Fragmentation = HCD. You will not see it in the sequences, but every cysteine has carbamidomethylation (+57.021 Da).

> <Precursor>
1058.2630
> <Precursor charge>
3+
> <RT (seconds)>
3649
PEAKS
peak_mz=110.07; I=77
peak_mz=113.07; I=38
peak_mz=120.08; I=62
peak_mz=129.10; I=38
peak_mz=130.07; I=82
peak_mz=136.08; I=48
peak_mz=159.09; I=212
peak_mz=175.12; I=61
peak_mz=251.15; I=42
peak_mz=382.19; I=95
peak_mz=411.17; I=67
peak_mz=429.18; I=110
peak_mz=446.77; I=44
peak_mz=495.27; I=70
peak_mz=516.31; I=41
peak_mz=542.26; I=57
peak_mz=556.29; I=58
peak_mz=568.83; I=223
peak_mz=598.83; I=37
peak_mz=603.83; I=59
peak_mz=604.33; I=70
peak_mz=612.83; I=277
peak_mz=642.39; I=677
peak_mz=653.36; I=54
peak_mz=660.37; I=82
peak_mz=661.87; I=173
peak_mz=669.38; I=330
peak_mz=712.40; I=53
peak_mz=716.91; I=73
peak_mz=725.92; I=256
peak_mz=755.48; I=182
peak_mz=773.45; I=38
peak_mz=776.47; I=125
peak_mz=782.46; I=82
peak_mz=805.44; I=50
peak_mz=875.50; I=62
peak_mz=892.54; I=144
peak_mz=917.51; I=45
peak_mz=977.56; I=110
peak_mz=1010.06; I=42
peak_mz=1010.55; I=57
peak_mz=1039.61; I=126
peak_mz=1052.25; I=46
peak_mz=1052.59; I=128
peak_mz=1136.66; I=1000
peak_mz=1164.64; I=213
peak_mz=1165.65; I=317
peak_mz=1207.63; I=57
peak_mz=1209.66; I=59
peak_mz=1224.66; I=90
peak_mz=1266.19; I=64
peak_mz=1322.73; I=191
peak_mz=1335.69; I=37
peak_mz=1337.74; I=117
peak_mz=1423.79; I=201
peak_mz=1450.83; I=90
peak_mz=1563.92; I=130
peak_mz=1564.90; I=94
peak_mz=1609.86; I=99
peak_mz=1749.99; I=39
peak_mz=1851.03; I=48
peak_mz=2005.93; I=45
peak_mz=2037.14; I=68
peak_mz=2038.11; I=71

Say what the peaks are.
175.12  y1 +R
642.39  y6
755.48  y7 +I
892.54  y8 +H
446.77  y8^2
1039.61  y9 +F
1136.66  y10 +P
568.83  y10^2
1322.73  y11 +W
661.87  y11^2
1423.79  y12 +T
1609.86  y13 +W
805.44  y13^2
556.29  b10^2
1224.66  b11 +L
612.83  b11^2
1337.74  b12 +I
669.38  b12^2
1450.83  b13 +L
725.92  b13^2
1563.92  b14 +L
782.46  b14^2
1749.99  b15 +W
875.50  b15^2
1851.03  b16 +T
2037.14  b17 +W
1209.66  b20^2 +PFH
1266.19  b21^2 +I
653.36  y11-NH3^2
1207.63  b11-NH3
603.83  b11-H2O^2
604.33  b11-NH3^2
660.37  b12-H2O^2
716.91  b13-H2O^2
773.45  b14-H2O^2
917.51  b16-NH3^2
1010.06  b17-H2O^2
1010.55  b17-NH3^2
1052.25  parent-H2O^3
1052.59  parent-NH3^3
251.15  HI internal
382.19  PFH internal
495.27  PFHI internal
110.07  imm. H
120.08  imm. F
159.09  imm. W

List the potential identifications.
1. QDTTPTRPTLLILLWTWPFHIPVALSR | 99%

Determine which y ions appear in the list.
y1, y6, y7, y8, y9, y10, y11, y12 and y13.

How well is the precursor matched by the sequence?
Compared with the calculated m/z (1058.2605), the error amounts to +2.3 ppm.

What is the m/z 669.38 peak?
m/z 669.38 is due to b12^2, that is, the first 12 residues (QDTTPTRPTLLI), charge 2+.

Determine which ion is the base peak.
At m/z 1136.66 the ion is y10, which denotes the last 10 residues (PFHIPVALSR), charge 1+.